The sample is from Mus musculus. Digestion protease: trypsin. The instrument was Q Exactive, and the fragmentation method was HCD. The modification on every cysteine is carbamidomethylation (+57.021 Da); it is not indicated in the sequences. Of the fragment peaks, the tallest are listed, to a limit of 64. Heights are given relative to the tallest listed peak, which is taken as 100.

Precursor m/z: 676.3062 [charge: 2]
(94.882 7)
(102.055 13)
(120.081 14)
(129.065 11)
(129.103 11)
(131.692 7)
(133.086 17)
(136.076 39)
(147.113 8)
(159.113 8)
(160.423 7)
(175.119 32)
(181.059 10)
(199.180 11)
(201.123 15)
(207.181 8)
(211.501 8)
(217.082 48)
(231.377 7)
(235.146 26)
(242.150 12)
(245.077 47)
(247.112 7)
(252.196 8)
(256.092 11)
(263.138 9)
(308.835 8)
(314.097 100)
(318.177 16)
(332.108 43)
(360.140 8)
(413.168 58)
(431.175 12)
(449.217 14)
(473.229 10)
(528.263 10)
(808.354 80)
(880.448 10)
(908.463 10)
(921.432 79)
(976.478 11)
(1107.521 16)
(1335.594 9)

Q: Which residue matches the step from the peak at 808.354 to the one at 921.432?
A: The spacing comes out at 113.078. That corresponds to leucine or isoleucine (L/I), residue mass 113.084.

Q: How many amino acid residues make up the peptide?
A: It contains 12 residues.

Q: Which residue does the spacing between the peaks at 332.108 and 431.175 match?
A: The interval measures 99.067 and matches valine (V), residue mass 99.068.

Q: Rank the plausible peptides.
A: DESVITEEMNGK - almost certain, 99%

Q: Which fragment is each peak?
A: 314.097: b(3)-18 | 808.354: y(7) | 921.432: y(8) | 413.168: b(4)-18 | 217.082: a(2) | 245.077: b(2) | 332.108: b(3) | 318.177: y(3) | 449.217: y(4) | 102.055: E immonium | 431.175: b(4) | 129.103: y(1)-18 | 147.113: y(1) | 360.140: int(TEE)

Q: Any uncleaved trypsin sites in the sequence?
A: Missed sites: 0.

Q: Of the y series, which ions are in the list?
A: y1, y3, y4, y7 and y8.

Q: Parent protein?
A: Band 4.1-like protein 2 (Epb41l2, O70318), residues 684 to 695.

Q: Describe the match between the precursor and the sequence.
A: The error is +0.4 ppm, given a calculated m/z of 676.3059.